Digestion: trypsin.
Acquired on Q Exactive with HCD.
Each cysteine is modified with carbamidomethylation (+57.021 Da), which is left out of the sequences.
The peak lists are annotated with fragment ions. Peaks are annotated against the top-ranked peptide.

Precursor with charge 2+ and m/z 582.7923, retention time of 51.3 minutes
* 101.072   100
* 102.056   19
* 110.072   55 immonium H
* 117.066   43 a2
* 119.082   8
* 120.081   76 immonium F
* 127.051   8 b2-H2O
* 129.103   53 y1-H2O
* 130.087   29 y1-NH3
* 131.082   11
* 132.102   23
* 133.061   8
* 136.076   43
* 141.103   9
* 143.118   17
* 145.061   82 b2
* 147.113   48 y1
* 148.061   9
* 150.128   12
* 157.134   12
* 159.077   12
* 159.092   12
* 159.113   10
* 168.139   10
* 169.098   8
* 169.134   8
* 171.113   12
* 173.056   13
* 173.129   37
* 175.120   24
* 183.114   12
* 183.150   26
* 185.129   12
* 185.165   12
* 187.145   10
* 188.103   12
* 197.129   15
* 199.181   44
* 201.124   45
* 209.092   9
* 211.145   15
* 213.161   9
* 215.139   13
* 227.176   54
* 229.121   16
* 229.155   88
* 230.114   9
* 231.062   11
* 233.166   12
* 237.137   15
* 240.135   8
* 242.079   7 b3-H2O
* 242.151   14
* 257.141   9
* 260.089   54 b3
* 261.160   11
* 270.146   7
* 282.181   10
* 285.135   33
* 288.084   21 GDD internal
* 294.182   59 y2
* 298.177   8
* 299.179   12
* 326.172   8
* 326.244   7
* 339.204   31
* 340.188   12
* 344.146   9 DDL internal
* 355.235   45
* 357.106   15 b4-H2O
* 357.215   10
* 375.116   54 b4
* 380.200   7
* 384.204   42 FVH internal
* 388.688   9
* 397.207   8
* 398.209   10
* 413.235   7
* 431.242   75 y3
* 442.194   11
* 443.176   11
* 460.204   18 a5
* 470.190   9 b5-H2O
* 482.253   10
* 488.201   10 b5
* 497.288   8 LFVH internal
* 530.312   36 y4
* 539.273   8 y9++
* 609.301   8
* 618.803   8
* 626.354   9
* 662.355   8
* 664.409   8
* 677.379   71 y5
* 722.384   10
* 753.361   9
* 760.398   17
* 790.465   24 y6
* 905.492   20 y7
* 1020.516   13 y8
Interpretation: SGDDLFVHFK, probability 99%
PTMs: none
Calculated mass: 1163.5611 Da
Error: +7.7 ppm
Share of listed intensity explained: 43%
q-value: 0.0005
Observed mass: 1163.570 Da
Specificity: one end was not made by the enzyme
Stretches of unproven order: none